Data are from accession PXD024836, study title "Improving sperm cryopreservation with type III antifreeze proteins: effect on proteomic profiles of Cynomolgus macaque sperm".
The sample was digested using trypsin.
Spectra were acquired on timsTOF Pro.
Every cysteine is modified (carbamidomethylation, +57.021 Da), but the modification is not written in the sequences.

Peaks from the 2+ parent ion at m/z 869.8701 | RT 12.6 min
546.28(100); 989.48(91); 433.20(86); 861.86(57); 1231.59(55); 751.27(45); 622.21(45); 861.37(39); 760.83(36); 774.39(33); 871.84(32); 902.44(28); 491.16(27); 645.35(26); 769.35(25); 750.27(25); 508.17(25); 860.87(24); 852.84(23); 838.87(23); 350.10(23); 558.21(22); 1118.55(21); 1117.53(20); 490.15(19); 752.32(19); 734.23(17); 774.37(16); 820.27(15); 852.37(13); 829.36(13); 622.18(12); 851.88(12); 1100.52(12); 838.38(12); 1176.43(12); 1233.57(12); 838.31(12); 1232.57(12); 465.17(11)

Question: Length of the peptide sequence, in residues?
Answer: It contains 15 residues.

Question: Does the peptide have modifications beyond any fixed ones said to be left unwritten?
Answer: Yes. To report: oxidation on M3.

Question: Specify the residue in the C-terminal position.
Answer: Arginine, R.

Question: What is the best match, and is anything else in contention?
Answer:
1. SDM[+15.9949]SANQSQEVLEER: confident

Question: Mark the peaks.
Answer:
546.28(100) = y4; 989.48(91) = y8; 433.20(86) = y3; 861.86(57) = n/a; 1231.59(55) = y10; 751.27(45) = n/a; 622.21(45) = b6; 861.37(39) = precursor-NH3^2; 760.83(36) = n/a; 774.39(33) = y6; 871.84(32) = n/a; 902.44(28) = y7; 491.16(27) = n/a; 645.35(26) = y5; 769.35(25) = n/a; 750.27(25) = b7; 508.17(25) = b5; 860.87(24) = precursor-H2O^2; 852.84(23) = n/a; 838.87(23) = n/a; 350.10(23) = b3; 558.21(22) = b6-CH4SO; 1118.55(21) = n/a; 1117.53(20) = y9; 490.15(19) = b5-H2O; 752.32(19) = n/a; 734.23(17) = n/a; 774.37(16) = n/a; 820.27(15) = b8-NH3; 852.37(13) = n/a; 829.36(13) = n/a; 622.18(12) = n/a; 851.88(12) = n/a; 1100.52(12) = y9-NH3; 838.38(12) = n/a; 1176.43(12) = b11-NH3; 1233.57(12) = n/a; 838.31(12) = n/a; 1232.57(12) = n/a; 465.17(11) = n/a